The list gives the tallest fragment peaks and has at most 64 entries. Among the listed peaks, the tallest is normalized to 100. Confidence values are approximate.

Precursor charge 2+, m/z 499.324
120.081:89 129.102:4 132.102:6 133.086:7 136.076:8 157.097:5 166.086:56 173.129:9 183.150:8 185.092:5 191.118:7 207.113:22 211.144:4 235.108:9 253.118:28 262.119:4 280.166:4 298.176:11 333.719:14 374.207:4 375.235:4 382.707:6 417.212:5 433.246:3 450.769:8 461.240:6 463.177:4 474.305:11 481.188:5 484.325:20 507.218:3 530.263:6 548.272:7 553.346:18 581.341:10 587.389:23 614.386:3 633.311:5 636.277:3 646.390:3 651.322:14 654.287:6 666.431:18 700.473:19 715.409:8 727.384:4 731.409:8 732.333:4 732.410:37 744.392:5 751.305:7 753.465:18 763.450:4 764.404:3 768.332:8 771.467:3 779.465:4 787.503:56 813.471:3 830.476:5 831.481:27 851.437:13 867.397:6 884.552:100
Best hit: LPSLLVRSL
Confidence: very high, 99%
Lower-ranked matches: none found
Chemical formula: C46H84N12O12
Monoisotopic mass: 996.6332 Da
Bonds covered: 7 of 8
Protein's organism: Homo sapiens
Neutral mass: 996.633 Da
Order not shown by the fragments: R7-S8
Ions assigned:
120.081 89 n/a
129.102 4 n/a
132.102 6 y1
133.086 7 n/a
136.076 8 n/a
157.097 5 n/a
166.086 56 n/a
173.129 9 n/a
183.150 8 a2
185.092 5 n/a
191.118 7 n/a
207.113 22 n/a
211.144 4 b2
235.108 9 n/a
253.118 28 n/a
262.119 4 n/a
280.166 4 b3-H2O
298.176 11 b3
333.719 14 n/a
374.207 4 n/a
375.235 4 y3
382.707 6 n/a
417.212 5 n/a
433.246 3 n/a
450.769 8 n/a
461.240 6 n/a
463.177 4 n/a
474.305 11 y4
481.188 5 n/a
484.325 20 n/a
507.218 3 n/a
530.263 6 n/a
548.272 7 n/a
553.346 18 n/a
581.341 10 n/a
587.389 23 y5
614.386 3 n/a
633.311 5 n/a
636.277 3 n/a
646.390 3 n/a
651.322 14 n/a
654.287 6 n/a
666.431 18 PSLLVR internal
700.473 19 y6
715.409 8 n/a
727.384 4 n/a
731.409 8 n/a
732.333 4 n/a
732.410 37 n/a
744.392 5 n/a
751.305 7 n/a
753.465 18 n/a
763.450 4 n/a
764.404 3 n/a
768.332 8 n/a
771.467 3 n/a
779.465 4 n/a
787.503 56 y7
813.471 3 n/a
830.476 5 n/a
831.481 27 n/a
851.437 13 n/a
867.397 6 n/a
884.552 100 y8

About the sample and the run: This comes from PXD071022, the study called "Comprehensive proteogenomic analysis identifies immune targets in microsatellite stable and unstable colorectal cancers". The biological material was derived from Homo sapiens. The sample: material: primary tumor tissue (colon); clinical group: mucinous adenocarcinoma; extract: HLA class I peptides (W6/32 immunoprecipitation). No enzymatic digestion preceded the measurement of these peptides. These spectra were measured on Orbitrap Ascend.